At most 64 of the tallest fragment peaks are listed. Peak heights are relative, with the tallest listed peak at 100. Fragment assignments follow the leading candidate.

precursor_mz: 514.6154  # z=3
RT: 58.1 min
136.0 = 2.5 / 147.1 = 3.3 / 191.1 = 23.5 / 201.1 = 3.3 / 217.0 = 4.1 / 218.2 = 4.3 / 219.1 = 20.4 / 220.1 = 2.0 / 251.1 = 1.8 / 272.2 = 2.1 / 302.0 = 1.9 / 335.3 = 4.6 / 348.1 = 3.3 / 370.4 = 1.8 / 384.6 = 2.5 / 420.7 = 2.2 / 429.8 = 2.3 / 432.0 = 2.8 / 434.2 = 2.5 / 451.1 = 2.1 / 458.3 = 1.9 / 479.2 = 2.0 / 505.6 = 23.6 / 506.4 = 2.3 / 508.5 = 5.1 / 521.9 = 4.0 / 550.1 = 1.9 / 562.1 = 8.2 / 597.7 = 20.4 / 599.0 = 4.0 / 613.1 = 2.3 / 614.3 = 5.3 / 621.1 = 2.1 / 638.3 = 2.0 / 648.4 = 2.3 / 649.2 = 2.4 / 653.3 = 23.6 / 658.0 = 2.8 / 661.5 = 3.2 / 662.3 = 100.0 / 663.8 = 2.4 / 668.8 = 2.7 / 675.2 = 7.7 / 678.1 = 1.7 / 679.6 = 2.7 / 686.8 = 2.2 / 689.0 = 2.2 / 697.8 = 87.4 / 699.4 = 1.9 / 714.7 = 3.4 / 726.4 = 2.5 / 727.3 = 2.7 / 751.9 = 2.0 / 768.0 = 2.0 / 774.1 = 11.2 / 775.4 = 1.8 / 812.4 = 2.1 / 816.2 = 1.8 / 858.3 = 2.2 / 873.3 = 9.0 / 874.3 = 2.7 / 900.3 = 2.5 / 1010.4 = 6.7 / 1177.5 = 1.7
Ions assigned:
ion	m/z
y1	147.1
y2	218.2
y6	675.2
y7	774.1
y8	873.3
y9	1010.4
y9(2+)	505.6
y10(2+)	562.1
y12(2+)	662.3
y13(2+)	697.8
b2	219.1
b3	348.1
b7(2+)	384.6
b8(2+)	434.2
y12-H2O(2+)	653.3
a2	191.1
y8 M+1	874.3
Sequence: FAEALHVVNETLAK [0.99]
Precursor mass error: -0.4 ppm
Matched intensity: 71%
Bond coverage: 10 of 13
Stretches of unproven order: N9-L12

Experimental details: Enzymatic digestion was performed using trypsin. Fragmentation: HCD; instrument: Orbitrap Fusion Lumos. Fragment tolerance: 0.5 m/z.